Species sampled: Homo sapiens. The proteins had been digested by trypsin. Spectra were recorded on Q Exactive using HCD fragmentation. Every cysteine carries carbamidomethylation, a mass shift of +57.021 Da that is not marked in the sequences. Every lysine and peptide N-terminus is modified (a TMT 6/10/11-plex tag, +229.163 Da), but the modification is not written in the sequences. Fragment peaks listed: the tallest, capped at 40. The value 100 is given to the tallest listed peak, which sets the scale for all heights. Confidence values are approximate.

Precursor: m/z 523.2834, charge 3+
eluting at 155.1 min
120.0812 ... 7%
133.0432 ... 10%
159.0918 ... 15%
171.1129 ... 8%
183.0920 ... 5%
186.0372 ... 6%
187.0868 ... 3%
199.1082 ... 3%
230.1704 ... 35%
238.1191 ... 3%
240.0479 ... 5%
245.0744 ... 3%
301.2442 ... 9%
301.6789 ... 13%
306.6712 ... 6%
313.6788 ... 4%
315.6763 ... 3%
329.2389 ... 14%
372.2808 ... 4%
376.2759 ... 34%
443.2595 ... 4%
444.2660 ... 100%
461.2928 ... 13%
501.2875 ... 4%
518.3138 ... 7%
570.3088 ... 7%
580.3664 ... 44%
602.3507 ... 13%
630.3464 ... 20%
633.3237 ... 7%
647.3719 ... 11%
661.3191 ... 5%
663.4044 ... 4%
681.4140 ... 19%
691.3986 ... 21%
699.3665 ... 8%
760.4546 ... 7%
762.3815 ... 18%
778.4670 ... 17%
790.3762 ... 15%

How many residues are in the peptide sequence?
The peptide has 9 residues.

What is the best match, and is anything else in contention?
1. VDWCPTGFK 99%

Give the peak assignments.
ion	m/z
y1	376.2759
y3	580.3664
y4	681.4140
y5	778.4670
b1	329.2389
b2	444.2660
b3	630.3464
b4	790.3762
y4-H2O	663.4044
y5-H2O	760.4546
a1	301.2442
a3	602.3507
a4	762.3815
internal-PT-CO	171.1129
internal-PT	199.1082
immonium F	120.0812
immonium C(cam)	133.0432
immonium W	159.0918
cleaved tag	230.1704